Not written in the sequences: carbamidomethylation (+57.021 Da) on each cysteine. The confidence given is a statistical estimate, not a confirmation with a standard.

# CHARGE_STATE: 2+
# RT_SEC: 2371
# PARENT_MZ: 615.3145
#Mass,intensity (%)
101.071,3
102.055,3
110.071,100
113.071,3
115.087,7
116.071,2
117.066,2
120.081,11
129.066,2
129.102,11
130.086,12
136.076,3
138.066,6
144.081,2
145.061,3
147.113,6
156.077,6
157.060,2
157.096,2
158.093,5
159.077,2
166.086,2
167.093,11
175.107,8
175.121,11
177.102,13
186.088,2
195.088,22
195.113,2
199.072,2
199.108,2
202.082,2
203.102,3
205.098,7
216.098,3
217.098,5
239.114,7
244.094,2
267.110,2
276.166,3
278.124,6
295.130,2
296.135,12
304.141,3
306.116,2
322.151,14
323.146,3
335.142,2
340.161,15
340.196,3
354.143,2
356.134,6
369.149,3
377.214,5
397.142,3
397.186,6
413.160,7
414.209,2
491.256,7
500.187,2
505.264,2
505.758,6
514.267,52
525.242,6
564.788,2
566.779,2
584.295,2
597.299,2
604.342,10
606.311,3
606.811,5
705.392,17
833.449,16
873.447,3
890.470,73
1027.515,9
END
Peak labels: y1 = 175.121; y2 = 276.166; y3 = 377.214; y4 = 491.256; y5 = 604.342; y6 = 705.392; y7 = 833.449; y8 = 890.470; y9 = 1027.515; y9++ = 514.267; y10++ = 564.788; b2 = 203.102; b3 = 340.161; b4 = 397.186; b5 = 525.242; y1-NH3 = 158.093; y8-NH3 = 873.447; y9-H2O++ = 505.264; y9-NH3++ = 505.758; b3-H2O = 322.151; a2 = 175.107; precursor-H2O++ = 606.311; HG-CO internal = 167.093; GQ internal = 186.088; HG internal = 195.088; NT internal = 216.098; TH internal = 239.114; THG-H2O internal = 278.124; THG internal = 296.135; HGQ internal = 323.146; imm(Q) = 101.071; imm(H) = 110.071
Proposed peptide: TTHGQTINTTR
Assignment confidence: confident
Modifications: none
Molecular formula: C49H84N18O19
Error: -1.3 ppm
Bonds covered: 10 of 10
Source protein: Filaggrin-2 (FLG2, Q5D862)
Peptide ends: one end was not made by the enzyme
Stretches of unproven order: none

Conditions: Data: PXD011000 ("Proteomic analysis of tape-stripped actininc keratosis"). Species sampled: Homo sapiens. Experimental condition: material: skin stratum corneum (tape strip); clinical group: normal skin. Proteins were cut into peptides with trypsin. Measured on Q Exactive (HCD).